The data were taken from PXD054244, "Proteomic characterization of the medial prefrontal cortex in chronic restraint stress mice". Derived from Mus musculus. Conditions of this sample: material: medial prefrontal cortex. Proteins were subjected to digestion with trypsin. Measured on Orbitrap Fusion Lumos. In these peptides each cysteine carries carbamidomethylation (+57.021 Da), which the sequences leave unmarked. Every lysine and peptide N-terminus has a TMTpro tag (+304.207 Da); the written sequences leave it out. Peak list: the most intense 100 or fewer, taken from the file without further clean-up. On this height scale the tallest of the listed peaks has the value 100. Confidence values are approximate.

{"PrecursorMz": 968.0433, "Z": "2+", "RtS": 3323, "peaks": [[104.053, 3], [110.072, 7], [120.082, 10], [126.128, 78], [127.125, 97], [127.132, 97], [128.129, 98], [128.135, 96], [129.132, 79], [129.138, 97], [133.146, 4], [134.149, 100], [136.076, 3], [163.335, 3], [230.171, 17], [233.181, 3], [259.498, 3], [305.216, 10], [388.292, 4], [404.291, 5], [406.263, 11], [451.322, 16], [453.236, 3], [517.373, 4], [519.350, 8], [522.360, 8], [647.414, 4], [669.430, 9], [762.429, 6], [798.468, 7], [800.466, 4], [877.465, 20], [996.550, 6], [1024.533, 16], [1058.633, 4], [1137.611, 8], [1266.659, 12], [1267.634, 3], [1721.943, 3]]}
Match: TLQDDFLEFAK (prob. 99%)
Modifications: only the fixed ones | Theoretical neutral mass: 1934.0646 Da | Cleavages seen: 10 of 10 | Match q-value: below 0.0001 | From protein: Protein SERAC1 (Serac1, Q3U213) | Residues: 568-578 | Species: Mus musculus | Precursor neutral mass: 1934.072 Da
Interpreted peaks: 451.322: y1, 522.360: y2, 669.430: y3, 798.468: y4, 1058.633: y6, 406.263: b1, 519.350: b2, 647.414: b3, 762.429: b4, 877.465: b5, 1024.533: b6, 1137.611: b7, 1266.659: b8, 120.082: imm F, 305.216: intact tag, 126.128: reporter, 127.125: reporter, 127.132: reporter, 128.129: reporter, 128.135: reporter, 129.132: reporter, 129.138: reporter, 133.146: reporter, 134.149: reporter